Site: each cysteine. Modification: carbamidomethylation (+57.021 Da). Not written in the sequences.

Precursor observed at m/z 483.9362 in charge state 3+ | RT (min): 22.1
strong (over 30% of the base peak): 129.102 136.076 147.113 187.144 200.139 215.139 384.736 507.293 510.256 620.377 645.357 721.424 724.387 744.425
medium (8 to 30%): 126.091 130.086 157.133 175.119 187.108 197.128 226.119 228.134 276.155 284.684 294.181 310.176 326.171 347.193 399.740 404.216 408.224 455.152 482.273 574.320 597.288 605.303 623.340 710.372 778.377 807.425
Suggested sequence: KLEDDKTIVNFK
Posterior probability: 99%
Close rivals: none in contention
Modified residues: none; Theoretical neutral mass: 1448.7875 Da; Precursor error: -0.5 ppm; Cleavages seen: 6 of 11; Precursor neutral mass: 1448.787 Da; Residues the ladder does not order: K1-K6
Fragment ions:
ion	m/z
y1-H2O	129.10
y1-NH3	130.09
y1	147.11
y2	294.18
y3	408.22
y4	507.29
y5	620.38
y6	721.42

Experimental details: The digesting enzyme was trypsin. Note that the data were acquired on Orbitrap Fusion with HCD fragmentation.